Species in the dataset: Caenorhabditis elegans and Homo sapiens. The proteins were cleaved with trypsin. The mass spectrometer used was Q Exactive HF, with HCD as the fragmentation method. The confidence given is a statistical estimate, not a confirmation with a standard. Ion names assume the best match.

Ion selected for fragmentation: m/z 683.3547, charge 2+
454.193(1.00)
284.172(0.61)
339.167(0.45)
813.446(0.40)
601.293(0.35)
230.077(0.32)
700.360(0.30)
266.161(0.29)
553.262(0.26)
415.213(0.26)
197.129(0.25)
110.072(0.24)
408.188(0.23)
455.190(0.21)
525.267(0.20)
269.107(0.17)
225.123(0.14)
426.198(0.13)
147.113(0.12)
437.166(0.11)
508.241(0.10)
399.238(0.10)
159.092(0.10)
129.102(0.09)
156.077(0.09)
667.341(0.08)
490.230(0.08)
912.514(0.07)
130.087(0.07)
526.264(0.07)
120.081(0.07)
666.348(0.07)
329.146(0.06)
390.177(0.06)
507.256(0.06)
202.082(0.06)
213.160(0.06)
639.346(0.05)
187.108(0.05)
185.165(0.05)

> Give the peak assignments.
147.11 y(1) +K, 284.17 y(2) +H, 415.21 y(3) +M, 601.29 y(4) +W, 700.36 y(5) +V, 813.45 y(6) +L, 912.51 y(7) +V, 225.12 b(2) +(pyro)-QL, 339.17 b(3) +N, 454.19 b(4) +D, 553.26 b(5) +V, 666.35 b(6) +L, 129.10 y(1)-H2O, 130.09 y(1)-NH3, 266.16 y(2)-H2O, 437.17 b(4)-NH3, 197.13 a(2), 426.20 a(4), 525.27 a(5), 185.17 internal-VL-CO, 202.08 internal-ND-CO, 213.16 internal-VL, 230.08 internal-ND, 269.11 internal-MH, 329.15 internal-NDV, 399.24 internal-LVW, 110.07 H immonium, 159.09 W immonium

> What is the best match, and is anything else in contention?
(pyro)-QLNDVLVWMHK (near certain)

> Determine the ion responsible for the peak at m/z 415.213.
The signal at m/z 415.213 corresponds to y(3), namely the last 3 residues (MHK), charge 1+.

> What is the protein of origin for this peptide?
legumain (lgmn-1, G5EBF4, Caenorhabditis elegans), residues 178 to 188; it is shared, with other genes numbering 1.

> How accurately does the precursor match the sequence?
Expected m/z 683.3528; deviation +2.7 ppm.

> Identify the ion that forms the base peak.
m/z 454.193 = b(4); the first 4 residues (QLND), charge 1+.